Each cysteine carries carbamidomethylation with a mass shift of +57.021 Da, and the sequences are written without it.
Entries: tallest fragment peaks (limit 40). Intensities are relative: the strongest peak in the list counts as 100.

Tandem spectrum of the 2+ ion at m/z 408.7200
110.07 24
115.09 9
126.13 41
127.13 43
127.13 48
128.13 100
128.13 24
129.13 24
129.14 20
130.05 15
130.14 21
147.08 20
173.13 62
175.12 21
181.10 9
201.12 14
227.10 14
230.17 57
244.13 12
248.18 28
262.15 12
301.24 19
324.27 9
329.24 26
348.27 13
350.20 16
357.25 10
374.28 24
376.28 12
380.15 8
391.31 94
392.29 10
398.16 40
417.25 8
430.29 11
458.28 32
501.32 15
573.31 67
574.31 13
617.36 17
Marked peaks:
y1 147.08
b2 or y2-NH3 227.10
y2 244.13
y3 301.24
y4 430.29
b5 573.31
b5 13C 574.31
Possible sequences:
#1 IICEGPK, probability 0.75
#2 KAEPM(ox)PK, probability 0.20

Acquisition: The sample originates from Mus musculus. Sample details: strain: C57BL/6J; material: pancreatic islets. Fragment masses are of low resolution, good to about 0.5 m/z.